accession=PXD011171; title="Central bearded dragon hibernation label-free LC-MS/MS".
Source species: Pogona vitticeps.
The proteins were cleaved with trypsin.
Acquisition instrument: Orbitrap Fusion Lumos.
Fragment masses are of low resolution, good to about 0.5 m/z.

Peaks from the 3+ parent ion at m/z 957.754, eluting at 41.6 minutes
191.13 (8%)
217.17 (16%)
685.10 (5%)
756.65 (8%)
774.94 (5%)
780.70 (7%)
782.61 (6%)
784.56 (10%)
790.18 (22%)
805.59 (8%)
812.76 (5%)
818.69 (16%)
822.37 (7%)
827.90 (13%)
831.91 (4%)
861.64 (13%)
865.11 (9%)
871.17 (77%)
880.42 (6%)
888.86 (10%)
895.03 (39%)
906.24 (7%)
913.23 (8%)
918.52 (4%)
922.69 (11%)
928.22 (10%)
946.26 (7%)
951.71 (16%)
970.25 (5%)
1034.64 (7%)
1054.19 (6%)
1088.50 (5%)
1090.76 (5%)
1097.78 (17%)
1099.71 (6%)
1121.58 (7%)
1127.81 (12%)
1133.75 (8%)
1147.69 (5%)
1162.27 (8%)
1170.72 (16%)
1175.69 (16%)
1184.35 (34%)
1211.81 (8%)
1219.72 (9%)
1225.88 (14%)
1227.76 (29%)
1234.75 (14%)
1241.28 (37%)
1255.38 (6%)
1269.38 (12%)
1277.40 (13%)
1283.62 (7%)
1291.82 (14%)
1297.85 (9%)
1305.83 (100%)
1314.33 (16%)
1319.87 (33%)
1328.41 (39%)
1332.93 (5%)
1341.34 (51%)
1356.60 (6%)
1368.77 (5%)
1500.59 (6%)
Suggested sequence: TSEVNC[Carbamidomethyl]YRC[Carbamidomethyl]GESGHLAREC[Carbamidomethyl]TIEATA
Assignment confidence: 99%
Modified residues: carbamidomethylation on C6, carbamidomethylation on C9 and carbamidomethylation on C19
Theoretical neutral mass: 2870.2382 Da
Explained intensity: 46%
Bond coverage: 12 of 24
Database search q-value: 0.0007
Source protein: CCHC-type zinc finger nucleic acid binding protein (CNBP, A0A6J0UBS2)
Position in protein: 147-171
Organism: Pogona vitticeps
Measured neutral mass: 2870.240 Da
Labelled peaks: 191.13 y2 | 1121.58 y10 | 1234.75 y11 | 1170.72 b9 | 1227.76 b10 | 1356.60 b11 | 1500.59 b13 | 1054.19 b18++ | 756.65 b19+++ | 1184.35 b20++ | 1241.28 b21++ | 827.90 b21+++ | 1305.83 b22++ | 871.17 b22+++ | 1341.34 b23++ | 1162.27 y20-H2O++ | 1175.69 b20-H2O++